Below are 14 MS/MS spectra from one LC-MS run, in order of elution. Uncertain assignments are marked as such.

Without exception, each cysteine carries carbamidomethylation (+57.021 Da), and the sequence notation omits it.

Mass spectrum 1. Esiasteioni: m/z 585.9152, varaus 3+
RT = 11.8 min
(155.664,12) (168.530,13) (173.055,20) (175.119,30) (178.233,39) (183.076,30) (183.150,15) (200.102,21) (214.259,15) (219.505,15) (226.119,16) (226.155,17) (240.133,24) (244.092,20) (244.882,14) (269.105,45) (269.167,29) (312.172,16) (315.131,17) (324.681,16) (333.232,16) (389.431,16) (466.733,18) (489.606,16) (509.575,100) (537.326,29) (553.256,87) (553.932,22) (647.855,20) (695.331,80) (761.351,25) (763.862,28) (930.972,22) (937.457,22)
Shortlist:
1. MHDSHLSS[Phospho]DEPKHR, low
2. MHDSHLS[Phospho]SDEPKHR, very low
3. MHDS[Phospho]HLSSDEPKHR, very low
The site of the modification is ambiguous.
Species: Mus musculus
Neutral mass: 1754.724 Da
Matched peaks (first sequence): y1 = 175.119 | int(PK) = 226.155 | b2 = 269.105 | y4²⁺ = 269.167 | y5-H2O²⁺ = 324.681 | y4 = 537.326 | parent-H3PO4³⁺ = 553.256 | y12-H3PO4²⁺ = 695.331 | y13-H3PO4²⁺ = 763.862 | y8-H3PO4 = 937.457

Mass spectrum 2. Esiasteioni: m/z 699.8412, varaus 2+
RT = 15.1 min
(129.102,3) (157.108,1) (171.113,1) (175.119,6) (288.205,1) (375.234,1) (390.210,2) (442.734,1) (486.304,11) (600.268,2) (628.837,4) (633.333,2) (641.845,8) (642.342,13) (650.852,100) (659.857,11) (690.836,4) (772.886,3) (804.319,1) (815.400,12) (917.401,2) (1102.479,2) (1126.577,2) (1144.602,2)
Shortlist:
1. RTATSASAS[Phospho]PTLR, low
2. RTATSAS[Phospho]ASPTLR, very low
3. RTATS[Phospho]ASASPTLR, very low
4. RT[Phospho]ATSASASPTLR, very low
The site of the modification is ambiguous.
Species: Mus musculus
Neutral mass: 1397.668 Da
Matched peaks (first sequence): y1-H2O = 157.108 | y1 = 175.119 | y2 = 288.205 | y4 = 486.304 | parent-H3PO4²⁺ = 650.852 | parent-H2O²⁺ = 690.836 | b9-H3PO4 = 815.400 | b12-H3PO4 = 1126.577 | y12-H3PO4 = 1144.602

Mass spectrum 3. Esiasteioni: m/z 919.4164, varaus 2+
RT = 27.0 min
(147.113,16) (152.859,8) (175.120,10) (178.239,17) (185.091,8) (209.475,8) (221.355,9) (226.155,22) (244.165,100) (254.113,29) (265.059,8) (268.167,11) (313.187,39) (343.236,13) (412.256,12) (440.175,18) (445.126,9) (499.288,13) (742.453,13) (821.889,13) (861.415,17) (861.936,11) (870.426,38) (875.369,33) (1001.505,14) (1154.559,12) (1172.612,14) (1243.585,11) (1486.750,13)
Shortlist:
1. SPS[Phospho]ADQSLDDSPSKVPK, low
2. S[Phospho]PSADQSLDDSPSKVPK, very low
The site of the modification is ambiguous.
Species: Mus musculus
Neutral mass: 1836.818 Da
Matched peaks (first sequence): y1 = 147.113 | b2 = 185.091 | y2-H2O = 226.155 | y2 = 244.165 | b3-H3PO4 = 254.113 | int(PS[Phospho]) = 265.059 | int(PSK) = 313.187 | y3 = 343.236 | int(PSKV) = 412.256 | b5-H3PO4 = 440.175 | y7 = 742.453 | parent-H3PO4²⁺ = 870.426 | y11 = 1172.612 | y14 = 1486.750

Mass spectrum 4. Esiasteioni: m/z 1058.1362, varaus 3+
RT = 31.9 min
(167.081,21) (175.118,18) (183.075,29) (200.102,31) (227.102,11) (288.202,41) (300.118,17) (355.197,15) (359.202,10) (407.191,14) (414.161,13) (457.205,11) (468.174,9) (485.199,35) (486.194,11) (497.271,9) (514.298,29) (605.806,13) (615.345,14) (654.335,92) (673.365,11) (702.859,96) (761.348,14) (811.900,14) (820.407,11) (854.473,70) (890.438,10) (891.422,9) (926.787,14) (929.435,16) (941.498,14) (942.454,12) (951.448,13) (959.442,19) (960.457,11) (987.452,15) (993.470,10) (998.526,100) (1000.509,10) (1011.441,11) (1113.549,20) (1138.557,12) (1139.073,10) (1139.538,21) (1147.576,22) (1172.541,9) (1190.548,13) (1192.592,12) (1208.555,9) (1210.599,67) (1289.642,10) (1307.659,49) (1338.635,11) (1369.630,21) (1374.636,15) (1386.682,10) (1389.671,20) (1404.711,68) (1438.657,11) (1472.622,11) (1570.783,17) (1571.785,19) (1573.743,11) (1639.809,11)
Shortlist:
1. AQPSDNAPEKGNKS[Phospho]PS[Phospho]PPPDGSPAATPEIR, low
2. AQPS[Phospho]DNAPEKGNKSPS[Phospho]PPPDGSPAATPEIR, very low
3. AQPS[Phospho]DNAPEKGNKS[Phospho]PSPPPDGSPAATPEIR, very low
The site of the modification is ambiguous.
Species: Mus musculus
Neutral mass: 3171.387 Da
Matched peaks (first sequence): y1 = 175.118 | b2-NH3 = 183.075 | b2 = 200.102 | int(PE) = 227.102 | y2 = 288.202 | int(PSD) = 300.118 | int(PEK) = 355.197 | int(PPPD) = 407.191 | int(PSDN) = 414.161 | int(PSDNA) = 485.199 | y4-NH3 = 497.271 | y4 = 514.298 | y12²⁺ = 605.806 | y5 = 615.345 | y13²⁺ = 654.335 | y14²⁺ = 702.859 | y8 = 854.473 | y9 = 941.498 | y10 = 998.526 | y11 = 1113.549 | y12-H2O = 1192.592 | y12 = 1210.599 | y13-H2O = 1289.642 | y13 = 1307.659 | y14 = 1404.711 | y16-H3PO4 = 1570.783 | y16-H3PO4 iso1 = 1571.785

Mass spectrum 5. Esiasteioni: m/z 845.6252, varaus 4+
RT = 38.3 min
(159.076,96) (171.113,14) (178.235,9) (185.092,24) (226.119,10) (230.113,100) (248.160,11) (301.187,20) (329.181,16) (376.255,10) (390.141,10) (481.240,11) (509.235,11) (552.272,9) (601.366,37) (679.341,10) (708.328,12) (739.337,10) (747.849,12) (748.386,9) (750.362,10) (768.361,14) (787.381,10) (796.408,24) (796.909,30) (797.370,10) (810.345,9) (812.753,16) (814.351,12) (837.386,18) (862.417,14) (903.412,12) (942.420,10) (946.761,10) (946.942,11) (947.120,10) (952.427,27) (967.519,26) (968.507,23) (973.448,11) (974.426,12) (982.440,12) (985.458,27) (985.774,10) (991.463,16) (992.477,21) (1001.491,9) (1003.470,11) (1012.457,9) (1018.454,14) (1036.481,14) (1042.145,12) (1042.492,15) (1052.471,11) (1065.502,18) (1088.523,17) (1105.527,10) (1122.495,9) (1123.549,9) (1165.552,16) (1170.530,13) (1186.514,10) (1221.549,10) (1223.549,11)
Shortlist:
1. SAAVLEEHAQEDTAQETHLSS[Phospho]PAES[Phospho]PQKTK, moderate
2. SAAVLEEHAQEDTAQETHLS[Phospho]SPAES[Phospho]PQKTK, very low
The site of the modification is ambiguous.
Species: Mus musculus
Neutral mass: 3378.472 Da
Matched peaks (first sequence): b2 = 159.076 | b3 = 230.113 | y2 = 248.160 | y5²⁺ = 301.187 | b4 = 329.181 | y3 = 376.255 | int(ETHL) = 481.240 | int(LEEH) = 509.235 | y5 = 601.366 | y6 = 768.361 | y9-H3PO4 = 967.519 | b18²⁺ = 974.426 | y9 = 1065.502 | b11 = 1165.552 | y11-H3PO4 = 1221.549

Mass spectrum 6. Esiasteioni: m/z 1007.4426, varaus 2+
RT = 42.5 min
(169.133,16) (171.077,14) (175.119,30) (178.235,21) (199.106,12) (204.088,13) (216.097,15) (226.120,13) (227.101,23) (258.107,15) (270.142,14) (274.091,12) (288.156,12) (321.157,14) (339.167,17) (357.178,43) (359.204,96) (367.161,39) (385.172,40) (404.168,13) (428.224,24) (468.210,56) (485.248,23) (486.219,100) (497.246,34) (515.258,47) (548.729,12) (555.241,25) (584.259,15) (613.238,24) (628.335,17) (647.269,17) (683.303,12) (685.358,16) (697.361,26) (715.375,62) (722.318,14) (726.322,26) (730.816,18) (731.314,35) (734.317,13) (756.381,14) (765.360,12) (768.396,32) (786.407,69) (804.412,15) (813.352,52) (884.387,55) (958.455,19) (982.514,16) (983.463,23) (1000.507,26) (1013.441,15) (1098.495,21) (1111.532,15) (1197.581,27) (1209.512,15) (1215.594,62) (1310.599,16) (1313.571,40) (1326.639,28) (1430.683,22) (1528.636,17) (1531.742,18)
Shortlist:
1. [Gln->pyro-Glu]-QSSVTSQSQDVASLSS[Phospho]PSR, very high
Modifications: cyclisation to pyroglutamate on the N-terminus and phosphorylation on S16
Chemical formula: C77H129N24O37P
Explained intensity: 66%
Species: Mus musculus
Neutral mass: 2012.871 Da
Matched peaks: a2 = 171.077 | y1 = 175.119 | int(SQ) = 216.097 | a3 = 258.107 | int(SVT-H2O) = 270.142 | int(SVT) = 288.156 | a4 = 357.178 | y3 = 359.204 | b4-H2O = 367.161 | b4 = 385.172 | y4-H3PO4 = 428.224 | b5-H2O = 468.210 | b5 = 486.219 | y5-H3PO4 = 515.258 | b6-H2O = 555.241 | y5 = 613.238 | y6-H3PO4 = 628.335 | b7-H2O = 683.303 | y7-H3PO4 = 715.375 | y6 = 726.322 | y8-H3PO4 = 786.407 | y7 = 813.352 | y8 = 884.387 | parent-H3PO4²⁺ = 958.455 | y9 = 983.463 | y10-H3PO4 = 1000.507 | y10 = 1098.495 | y11-NH3 = 1209.512 | y12-H3PO4 = 1215.594 | y12 = 1313.571 | y14-H3PO4 = 1430.683 | y15-H3PO4 = 1531.742

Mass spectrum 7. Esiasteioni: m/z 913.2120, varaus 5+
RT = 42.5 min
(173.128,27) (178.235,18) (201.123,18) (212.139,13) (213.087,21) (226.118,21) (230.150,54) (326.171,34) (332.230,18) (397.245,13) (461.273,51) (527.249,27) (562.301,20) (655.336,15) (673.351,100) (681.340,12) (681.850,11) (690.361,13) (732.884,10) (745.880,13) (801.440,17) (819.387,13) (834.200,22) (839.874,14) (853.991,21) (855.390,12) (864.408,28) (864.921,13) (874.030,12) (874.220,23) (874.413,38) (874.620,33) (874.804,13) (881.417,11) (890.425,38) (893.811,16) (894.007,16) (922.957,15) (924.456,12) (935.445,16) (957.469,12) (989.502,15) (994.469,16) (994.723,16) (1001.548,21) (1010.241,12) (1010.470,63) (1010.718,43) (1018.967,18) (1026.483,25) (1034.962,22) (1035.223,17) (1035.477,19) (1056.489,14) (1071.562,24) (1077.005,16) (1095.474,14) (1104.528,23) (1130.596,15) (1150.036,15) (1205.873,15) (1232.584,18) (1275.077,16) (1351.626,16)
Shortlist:
1. VTKPDLVHQEAVDKEES[Phospho]YES[Phospho]SGEHESLTM[Oxidation]ESLKPDEGKK, very low
2. VTKPDLVHQEAVDKEES[Phospho]YESS[Phospho]GEHESLTM[Oxidation]ESLKPDEGKK, very low
3. VTKPDLVHQEAVDKEESYES[Phospho]S[Phospho]GEHESLTM[Oxidation]ESLKPDEGKK, very low
The site of the modification is ambiguous.
Neutral mass: 4561.024 Da
Matched peaks (first sequence): a2 = 173.128 | b2 = 201.123 | int(PDL) = 326.171 | y3 = 332.230 | y4 = 461.273 | int(PDEGK) = 527.249 | int(PDLVH) = 562.301 | y6-H2O = 655.336 | y6 = 673.351 | y12-NH3²⁺ = 681.340 | int(PDLVHQ) = 690.361 | y7 = 801.440 | y16²⁺ = 922.957 | y9 = 1001.548 | y10 = 1130.596

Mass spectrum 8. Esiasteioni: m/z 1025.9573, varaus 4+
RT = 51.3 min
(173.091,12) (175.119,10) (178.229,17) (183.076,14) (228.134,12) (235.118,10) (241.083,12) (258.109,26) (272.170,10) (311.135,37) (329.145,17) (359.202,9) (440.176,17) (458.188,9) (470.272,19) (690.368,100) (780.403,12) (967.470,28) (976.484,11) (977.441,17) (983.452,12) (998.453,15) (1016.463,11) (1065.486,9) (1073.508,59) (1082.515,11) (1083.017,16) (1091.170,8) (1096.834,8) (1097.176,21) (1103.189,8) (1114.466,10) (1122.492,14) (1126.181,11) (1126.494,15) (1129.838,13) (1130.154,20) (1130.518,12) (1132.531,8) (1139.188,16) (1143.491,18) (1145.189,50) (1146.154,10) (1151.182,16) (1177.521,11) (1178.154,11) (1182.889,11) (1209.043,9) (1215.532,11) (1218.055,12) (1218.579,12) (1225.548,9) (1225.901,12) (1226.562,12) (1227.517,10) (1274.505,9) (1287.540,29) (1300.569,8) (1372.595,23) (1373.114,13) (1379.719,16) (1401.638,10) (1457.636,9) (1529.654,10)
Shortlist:
1. EAQELGSPEDRLQDSSDPDTGSEEEVSSRLS[Phospho]PPHSPR, low
2. EAQELGSPEDRLQDSSDPDTGSEEEVSS[Phospho]RLSPPHSPR, very low
3. EAQELGSPEDRLQDSSDPDTGSEEEVS[Phospho]SRLSPPHSPR, very low
The site of the modification is ambiguous.
Species: Mus musculus
Neutral mass: 4099.800 Da
Matched peaks (first sequence): a2 = 173.091 | y1 = 175.119 | b2-H2O = 183.076 | y2 = 272.170 | b3-H2O = 311.135 | b3 = 329.145 | y3 = 359.202 | b4-H2O = 440.176 | b4 = 458.188 | y6 = 690.368 | y14-H3PO4²⁺ = 780.403 | y18-H3PO4²⁺ = 967.470 | y18²⁺ = 1016.463 | y20-H3PO4²⁺ = 1073.508 | b21²⁺ = 1114.466 | y20²⁺ = 1122.492 | y32³⁺ = 1177.521 | y23-H3PO4²⁺ = 1218.055

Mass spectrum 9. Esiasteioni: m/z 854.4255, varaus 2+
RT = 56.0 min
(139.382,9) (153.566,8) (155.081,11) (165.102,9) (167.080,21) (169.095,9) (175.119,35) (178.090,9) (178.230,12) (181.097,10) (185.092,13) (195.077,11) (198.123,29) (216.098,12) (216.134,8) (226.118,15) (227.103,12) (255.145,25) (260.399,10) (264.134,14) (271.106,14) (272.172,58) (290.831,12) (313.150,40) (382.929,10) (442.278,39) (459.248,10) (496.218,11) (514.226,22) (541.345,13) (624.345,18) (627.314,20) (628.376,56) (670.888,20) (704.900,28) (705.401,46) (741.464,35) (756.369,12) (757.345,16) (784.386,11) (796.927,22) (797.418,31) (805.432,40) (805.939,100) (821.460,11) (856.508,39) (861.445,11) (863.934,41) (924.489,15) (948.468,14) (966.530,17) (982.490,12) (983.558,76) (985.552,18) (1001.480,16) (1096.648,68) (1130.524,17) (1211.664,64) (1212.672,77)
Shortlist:
1. SNS[Phospho]KDIQNLSVGLPR, high
2. S[Phospho]NSKDIQNLSVGLPR, very low
The site of the modification is ambiguous.
Modifications: phosphorylation on S3
Chemical formula: C68H119N22O27P
Explained intensity: 51%
Species: Mus musculus
Neutral mass: 1706.836 Da
Matched peaks (first sequence): y1 = 175.119 | y2-NH3 = 255.145 | b3-H3PO4 = 271.106 | y2 = 272.172 | y4 = 442.278 | b5-H3PO4 = 514.226 | y5 = 541.345 | b6-H3PO4 = 627.314 | y6 = 628.376 | y13-H3PO4²⁺ = 704.900 | y13-H3PO4²⁺ iso1 = 705.401 | y7 = 741.464 | parent-H3PO4²⁺ = 805.432 | y9-NH3 = 966.530 | b9-H3PO4 = 982.490 | y9 = 983.558 | y10 = 1096.648 | y11 = 1211.664 | y11 iso1 = 1212.672

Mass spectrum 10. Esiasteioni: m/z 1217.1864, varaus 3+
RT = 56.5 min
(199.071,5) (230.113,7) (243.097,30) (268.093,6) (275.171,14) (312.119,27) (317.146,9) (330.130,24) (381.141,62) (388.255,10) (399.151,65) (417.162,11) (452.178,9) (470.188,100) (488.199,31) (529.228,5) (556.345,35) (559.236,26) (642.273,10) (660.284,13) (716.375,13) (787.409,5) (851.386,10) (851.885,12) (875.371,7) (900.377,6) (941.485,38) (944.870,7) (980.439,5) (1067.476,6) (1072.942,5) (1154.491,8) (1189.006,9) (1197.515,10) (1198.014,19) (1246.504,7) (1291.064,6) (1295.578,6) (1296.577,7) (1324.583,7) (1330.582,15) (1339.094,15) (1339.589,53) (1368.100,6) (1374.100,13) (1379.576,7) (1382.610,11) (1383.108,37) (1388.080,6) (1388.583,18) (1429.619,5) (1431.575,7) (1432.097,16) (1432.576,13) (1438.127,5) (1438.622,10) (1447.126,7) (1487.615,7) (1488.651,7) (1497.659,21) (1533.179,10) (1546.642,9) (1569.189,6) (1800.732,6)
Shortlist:
1. AESSAATQS[Phospho]PSVSSSSSGAEPSALGGGGGS[Phospho]PGACPALGAK, very low
2. AESS[Phospho]AATQSPSVSSSSSGAEPSALGGGGGS[Phospho]PGACPALGAK, very low
3. AESSAAT[Phospho]QSPSVSSSSSGAEPSALGGGGGS[Phospho]PGACPALGAK, very low
4. AES[Phospho]SAATQSPSVSSSSSGAEPSALGGGGGS[Phospho]PGACPALGAK, very low
The site of the modification is ambiguous.
Neutral mass: 3648.537 Da
Matched peaks (first sequence): y3 = 275.171 | y4 = 388.255 | y6 = 556.345 | y7 = 716.375 | y8 = 787.409 | y10 = 941.485

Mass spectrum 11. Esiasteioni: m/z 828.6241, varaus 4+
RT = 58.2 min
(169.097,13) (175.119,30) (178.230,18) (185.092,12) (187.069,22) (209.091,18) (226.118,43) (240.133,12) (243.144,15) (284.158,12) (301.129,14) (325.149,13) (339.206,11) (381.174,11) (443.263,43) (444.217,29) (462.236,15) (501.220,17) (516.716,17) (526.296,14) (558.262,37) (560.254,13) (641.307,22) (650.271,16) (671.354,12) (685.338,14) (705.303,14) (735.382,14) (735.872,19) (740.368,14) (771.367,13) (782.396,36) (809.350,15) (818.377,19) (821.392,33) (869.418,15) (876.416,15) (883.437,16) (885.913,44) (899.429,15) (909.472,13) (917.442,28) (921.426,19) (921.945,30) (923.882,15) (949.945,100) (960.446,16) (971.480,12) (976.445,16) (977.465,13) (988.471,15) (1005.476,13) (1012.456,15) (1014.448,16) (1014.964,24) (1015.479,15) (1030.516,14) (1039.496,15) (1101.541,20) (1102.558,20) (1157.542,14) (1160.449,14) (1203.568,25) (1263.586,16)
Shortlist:
1. NKPSVLEDS[Phospho]SFEGAEGDRPEVTESINPGDR, low
2. NKPSVLEDSS[Phospho]FEGAEGDRPEVTESINPGDR, very low
The site of the modification is ambiguous.
Species: Mus musculus
Neutral mass: 3310.467 Da
Matched peaks (first sequence): y1 = 175.119 | int(PS) = 185.092 | int(EG) = 187.069 | b2-NH3 = 226.118 | b2 = 243.144 | int(PSV) = 284.158 | y4 = 444.217 | b9-H2O²⁺ = 516.716 | b5 = 526.296 | y5 = 558.262 | y6 = 671.354 | y13²⁺ = 735.382 | y7-H2O = 740.368 | y15²⁺ = 821.392 | y8-H2O = 869.418 | b8 = 883.437 | y16²⁺ = 885.913 | y17²⁺ = 921.426 | y18²⁺ = 949.945 | y9 = 988.471 | y19-H2O²⁺ = 1005.476 | y19²⁺ = 1014.448 | b10-H3PO4 = 1039.496

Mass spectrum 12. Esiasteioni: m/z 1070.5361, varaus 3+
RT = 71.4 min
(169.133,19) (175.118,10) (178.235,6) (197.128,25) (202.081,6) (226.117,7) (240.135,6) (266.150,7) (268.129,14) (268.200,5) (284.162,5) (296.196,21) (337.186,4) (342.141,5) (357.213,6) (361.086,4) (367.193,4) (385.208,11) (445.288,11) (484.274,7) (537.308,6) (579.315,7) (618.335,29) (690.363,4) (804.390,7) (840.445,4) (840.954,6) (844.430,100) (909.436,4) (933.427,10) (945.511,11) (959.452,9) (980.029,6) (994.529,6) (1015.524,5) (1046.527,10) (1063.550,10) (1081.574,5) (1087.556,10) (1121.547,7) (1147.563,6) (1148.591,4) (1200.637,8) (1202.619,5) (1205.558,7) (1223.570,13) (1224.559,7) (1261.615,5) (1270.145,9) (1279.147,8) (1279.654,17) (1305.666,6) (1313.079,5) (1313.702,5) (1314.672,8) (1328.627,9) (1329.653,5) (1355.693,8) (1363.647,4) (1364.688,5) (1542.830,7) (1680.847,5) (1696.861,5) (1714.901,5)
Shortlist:
1. TSPVVAPTSEPSS[Phospho]PLHTQLLKDPEPAFQR, moderate
2. TSPVVAPTS[Phospho]EPSSPLHTQLLKDPEPAFQR, very low
3. TSPVVAPT[Phospho]SEPSSPLHTQLLKDPEPAFQR, very low
The site of the modification is ambiguous.
Species: Mus musculus
Neutral mass: 3208.586 Da
Matched peaks (first sequence): int(PV-CO) = 169.133 | y1 = 175.118 | int(PV) = 197.128 | int(SPV-H2O) = 266.150 | b3-H2O = 268.129 | int(SPV) = 284.162 | int(PVV) = 296.196 | a4 = 357.213 | b4-H2O = 367.193 | b4 = 385.208 | b5 = 484.274 | b6-H2O = 537.308 | y5 = 618.335 | b9 = 840.445 | y7 = 844.430 | y16²⁺ = 945.511 | y8 = 959.452 | y17-H3PO4²⁺ = 980.029 | y9 = 1087.556 | y10 = 1200.637 | y23-H3PO4²⁺ = 1279.147 | y23-H3PO4²⁺ iso1 = 1279.654 | y11 = 1313.702 | y24-H3PO4²⁺ = 1314.672 | y24²⁺ = 1363.647 | y13 = 1542.830

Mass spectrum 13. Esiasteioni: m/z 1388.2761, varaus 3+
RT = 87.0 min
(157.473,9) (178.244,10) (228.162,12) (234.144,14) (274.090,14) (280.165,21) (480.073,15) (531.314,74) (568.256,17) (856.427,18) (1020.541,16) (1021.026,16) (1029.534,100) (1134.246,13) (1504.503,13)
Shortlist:
1. AGS[Phospho]PLCNS[Phospho]NLQDSEEDVEPPSYHLFREDATLPSLSK, very low
2. AGS[Phospho]PLCNSNLQDS[Phospho]EEDVEPPSYHLFREDATLPSLSK, very low
The site of the modification is ambiguous.
Neutral mass: 4161.806 Da
Matched peaks (first sequence): y2 = 234.144 | y5 = 531.314 | b6-H3PO4 = 568.256 | y18-H2O²⁺ = 1020.541 | y18-NH3²⁺ = 1021.026 | y18²⁺ = 1029.534 | b13 = 1504.503

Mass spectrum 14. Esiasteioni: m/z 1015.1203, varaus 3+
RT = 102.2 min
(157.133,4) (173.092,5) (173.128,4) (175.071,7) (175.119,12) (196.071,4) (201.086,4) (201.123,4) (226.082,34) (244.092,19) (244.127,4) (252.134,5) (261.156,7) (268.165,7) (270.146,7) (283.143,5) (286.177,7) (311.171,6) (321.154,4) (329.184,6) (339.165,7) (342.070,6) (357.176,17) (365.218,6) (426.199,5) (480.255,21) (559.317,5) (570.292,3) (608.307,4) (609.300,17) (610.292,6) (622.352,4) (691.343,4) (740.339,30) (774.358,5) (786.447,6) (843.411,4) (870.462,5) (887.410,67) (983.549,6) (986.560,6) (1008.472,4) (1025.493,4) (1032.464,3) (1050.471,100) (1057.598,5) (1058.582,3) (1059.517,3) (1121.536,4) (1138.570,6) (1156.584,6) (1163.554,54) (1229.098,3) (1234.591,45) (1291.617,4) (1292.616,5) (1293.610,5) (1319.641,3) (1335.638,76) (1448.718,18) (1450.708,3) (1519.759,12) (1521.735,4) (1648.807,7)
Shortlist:
1. SSS[Phospho]ISSIDKDS[Phospho]KEAITALYFMESFAR, very low
2. SSS[Phospho]ISS[Phospho]IDKDSKEAITALYFMESFAR, very low
3. SSS[Phospho]IS[Phospho]SIDKDSKEAITALYFMESFAR, very low
The site of the modification is ambiguous.
Neutral mass: 3042.339 Da
Matched peaks (first sequence): int(TA) = 173.092 | b2 = 175.071 | y1 = 175.119 | int(EA) = 201.086 | b3-H3PO4 = 244.092 | int(DK) = 244.127 | int(AIT-H2O) = 268.165 | int(AIT) = 286.177 | int(KEA-H2O) = 311.171 | int(KEA) = 329.184 | b3 = 342.070 | b4-H3PO4 = 357.176 | y4 = 480.255 | y5 = 609.300 | y6 = 740.339 | y7 = 887.410 | y8-H2O = 1032.464 | y8 = 1050.471 | y9 = 1163.554 | y10 = 1234.591 | y11 = 1335.638 | y12 = 1448.718 | y13 = 1519.759 | y14 = 1648.807
Likely co-fragmented peptide: TVPPAVTGVTFLSGGQSEEEASINLNAINK, charge 3, m/z 1015.19; its peaks: b2 = 201.123 | y2 = 261.156 | y5 = 559.317 | y7 = 786.447 | y9 = 986.560 | y10 = 1057.598

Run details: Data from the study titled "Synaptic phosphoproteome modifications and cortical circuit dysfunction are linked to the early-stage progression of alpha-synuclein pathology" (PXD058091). Organism: Mus musculus. Proteolysis: trypsin. Note that the data were acquired on Orbitrap Fusion Lumos with HCD fragmentation.